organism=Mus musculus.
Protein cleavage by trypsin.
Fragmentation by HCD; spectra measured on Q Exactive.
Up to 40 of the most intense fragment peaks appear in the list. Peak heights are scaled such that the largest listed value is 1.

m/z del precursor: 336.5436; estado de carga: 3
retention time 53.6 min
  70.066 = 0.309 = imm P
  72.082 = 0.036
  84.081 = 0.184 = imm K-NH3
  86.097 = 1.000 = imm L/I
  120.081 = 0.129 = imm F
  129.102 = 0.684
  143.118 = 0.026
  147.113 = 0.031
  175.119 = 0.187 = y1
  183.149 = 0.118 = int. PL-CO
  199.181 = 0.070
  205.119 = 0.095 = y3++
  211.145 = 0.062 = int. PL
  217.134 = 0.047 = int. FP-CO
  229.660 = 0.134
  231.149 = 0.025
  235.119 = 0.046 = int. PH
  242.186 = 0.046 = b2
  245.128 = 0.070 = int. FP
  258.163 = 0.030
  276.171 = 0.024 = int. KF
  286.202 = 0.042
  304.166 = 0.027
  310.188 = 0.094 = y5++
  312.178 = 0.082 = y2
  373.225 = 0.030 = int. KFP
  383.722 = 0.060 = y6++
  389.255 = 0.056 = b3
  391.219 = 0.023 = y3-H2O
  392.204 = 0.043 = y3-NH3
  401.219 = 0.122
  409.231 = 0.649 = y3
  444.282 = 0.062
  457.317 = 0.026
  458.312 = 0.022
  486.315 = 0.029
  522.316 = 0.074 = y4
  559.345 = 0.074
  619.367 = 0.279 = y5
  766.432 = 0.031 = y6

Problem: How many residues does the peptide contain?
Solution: Its length is 8 residues.

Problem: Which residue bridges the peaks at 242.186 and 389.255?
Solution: The match is phenylalanine (F): gap 147.069, residue mass 147.068.

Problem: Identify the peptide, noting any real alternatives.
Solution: IKFPLPHR, very strong, 98%

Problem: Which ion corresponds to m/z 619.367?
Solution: The ion y5 accounts for m/z 619.367: the last 5 residues (PLPHR), charge 1+.